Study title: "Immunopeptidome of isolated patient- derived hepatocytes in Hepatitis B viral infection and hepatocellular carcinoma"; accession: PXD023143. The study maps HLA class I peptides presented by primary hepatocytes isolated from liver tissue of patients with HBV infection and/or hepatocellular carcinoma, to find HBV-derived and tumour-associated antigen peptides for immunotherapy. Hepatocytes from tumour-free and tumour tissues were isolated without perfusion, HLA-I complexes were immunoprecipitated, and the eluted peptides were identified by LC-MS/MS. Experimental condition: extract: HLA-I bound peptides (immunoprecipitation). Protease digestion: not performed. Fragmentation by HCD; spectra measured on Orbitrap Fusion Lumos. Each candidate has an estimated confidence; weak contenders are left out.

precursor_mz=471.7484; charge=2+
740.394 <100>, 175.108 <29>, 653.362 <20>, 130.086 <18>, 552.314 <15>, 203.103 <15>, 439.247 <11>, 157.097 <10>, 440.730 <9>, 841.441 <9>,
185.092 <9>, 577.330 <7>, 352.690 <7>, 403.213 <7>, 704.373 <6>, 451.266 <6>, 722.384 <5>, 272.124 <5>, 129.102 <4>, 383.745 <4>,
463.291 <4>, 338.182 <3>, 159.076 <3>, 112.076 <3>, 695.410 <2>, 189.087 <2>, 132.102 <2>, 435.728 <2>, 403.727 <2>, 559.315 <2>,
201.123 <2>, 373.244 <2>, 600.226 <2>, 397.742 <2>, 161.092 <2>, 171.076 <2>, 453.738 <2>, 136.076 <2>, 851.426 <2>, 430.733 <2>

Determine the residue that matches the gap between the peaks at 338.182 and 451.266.
Observed difference: 113.084. Matching residue: leucine or isoleucine (L/I). Residue mass: 113.084.

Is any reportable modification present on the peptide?
Nope.

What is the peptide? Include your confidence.
TTSTTLRY
Confidence: very strong
Also possible: none found

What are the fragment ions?
338.182 is y2; 451.266 is y3; 552.314 is y4; 653.362 is y5; 740.394 is y6; 841.441 is y7; 203.103 is b2; 722.384 is y6-H2O; 185.092 is b2-H2O; 272.124 is b3-H2O; 175.108 is a2; 161.092 is internal-TS-CO; 171.076 is internal-TS-H2O; 189.087 is internal-TS; 136.076 is immonium Y

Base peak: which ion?
m/z 740.394 represents y6, namely the last 6 residues (STTLRY), charge 1+.